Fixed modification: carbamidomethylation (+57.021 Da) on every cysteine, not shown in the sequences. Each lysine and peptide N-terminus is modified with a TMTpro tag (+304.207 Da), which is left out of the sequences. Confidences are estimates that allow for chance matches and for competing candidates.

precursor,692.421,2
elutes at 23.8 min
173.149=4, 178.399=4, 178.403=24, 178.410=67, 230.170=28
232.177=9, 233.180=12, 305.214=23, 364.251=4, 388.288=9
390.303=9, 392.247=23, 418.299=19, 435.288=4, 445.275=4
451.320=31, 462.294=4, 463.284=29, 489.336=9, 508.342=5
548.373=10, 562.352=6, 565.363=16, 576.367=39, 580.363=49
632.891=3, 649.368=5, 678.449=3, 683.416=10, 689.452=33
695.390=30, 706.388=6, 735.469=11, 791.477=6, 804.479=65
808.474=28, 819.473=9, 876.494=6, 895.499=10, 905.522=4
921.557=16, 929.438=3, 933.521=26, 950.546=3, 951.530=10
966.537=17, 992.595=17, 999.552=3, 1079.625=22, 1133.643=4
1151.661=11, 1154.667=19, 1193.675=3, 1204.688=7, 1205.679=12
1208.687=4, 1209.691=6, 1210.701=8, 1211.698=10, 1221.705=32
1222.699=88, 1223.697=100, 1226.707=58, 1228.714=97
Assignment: SALLDEK
Probability: 0.85
Could also be: none found
Modified residues: only the fixed ones
Calculated mass: 1382.8266 Da
Bond coverage: 6 of 6
Residues whose order the peaks leave open: none
Labelled peaks:
* 451.320 = y1
* 580.363 = y2
* 695.390 = y3
* 808.474 = y4
* 921.557 = y5
* 992.595 = y6
* 392.247 = b1
* 463.284 = b2
* 576.367 = b3
* 689.452 = b4
* 804.479 = b5
* 933.521 = b6
* 562.352 = y2-H2O
* 445.275 = b2-H2O
* 364.251 = a1
* 435.288 = a2
* 548.373 = a3
* 905.522 = a6
* 683.416 = p-H2O++
* 305.214 = tag ion
Likely also present: LACGLGGK [z=2] - b2 489.336, y2 508.342, y3 565.363, b3 649.368, y4 678.449, b4 706.388, y5 735.469, b5 819.473, b6 876.494, y6 895.499, y7 966.537

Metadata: Biological source: Homo sapiens. Cleaved with trypsin. Acquisition details: instrument Orbitrap Fusion Lumos, fragmentation HCD.